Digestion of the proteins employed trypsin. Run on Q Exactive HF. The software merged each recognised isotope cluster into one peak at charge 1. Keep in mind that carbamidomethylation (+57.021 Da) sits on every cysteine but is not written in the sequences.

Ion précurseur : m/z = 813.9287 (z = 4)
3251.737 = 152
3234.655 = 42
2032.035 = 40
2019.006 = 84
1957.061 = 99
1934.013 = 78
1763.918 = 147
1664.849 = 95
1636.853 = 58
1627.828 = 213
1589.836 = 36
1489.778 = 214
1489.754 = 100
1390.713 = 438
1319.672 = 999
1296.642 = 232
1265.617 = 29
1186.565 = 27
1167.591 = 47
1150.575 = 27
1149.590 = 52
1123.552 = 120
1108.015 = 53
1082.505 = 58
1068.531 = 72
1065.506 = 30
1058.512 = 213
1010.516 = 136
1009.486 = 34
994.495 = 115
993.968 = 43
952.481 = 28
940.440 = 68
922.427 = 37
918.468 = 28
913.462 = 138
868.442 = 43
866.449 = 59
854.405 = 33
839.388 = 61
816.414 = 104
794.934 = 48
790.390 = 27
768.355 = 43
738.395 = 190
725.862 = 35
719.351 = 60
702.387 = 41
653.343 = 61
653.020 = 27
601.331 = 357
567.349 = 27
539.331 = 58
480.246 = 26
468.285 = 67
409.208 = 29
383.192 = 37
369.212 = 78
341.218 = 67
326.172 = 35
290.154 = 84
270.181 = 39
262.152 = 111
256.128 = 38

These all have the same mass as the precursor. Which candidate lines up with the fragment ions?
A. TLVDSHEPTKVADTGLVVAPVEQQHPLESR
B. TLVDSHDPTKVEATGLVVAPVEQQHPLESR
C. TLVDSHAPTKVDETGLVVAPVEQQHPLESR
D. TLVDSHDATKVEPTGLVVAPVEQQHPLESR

Choice D, TLVDSHDATKVEPTGLVVAPVEQQHPLESR. Matched b and y ion counts: 13 for A, 14 for B, 13 for C and 21 for D.

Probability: 99%
Peak labels: 262.152 is y2 | 601.331 is y5 | 738.395 is y6 | 866.449 is y7 | 994.495 is y8 | 1123.552 is y9 | 1319.672 is y11 | 1390.713 is y12 | 1489.778 is y13 | 794.934 is y14++ | 1957.061 is y18 | 653.020 is y18+++ | 768.355 is b7 | 839.388 is b8 | 940.440 is b9 | 1068.531 is b10 | 1167.591 is b11 | 1296.642 is b12 | 1664.849 is b16 | 1763.918 is b17 | 1934.013 is b19 | 922.427 is b9-H2O | 1149.590 is b11-H2O | 1150.575 is b11-NH3 | 1636.853 is a16 | 256.128 is internal PTG | 270.181 is internal GLV | 326.172 is internal VEP | 369.212 is internal PTGL | 468.285 is internal PTGLV | 567.349 is internal PTGLVV | 719.351 is internal PVEQQH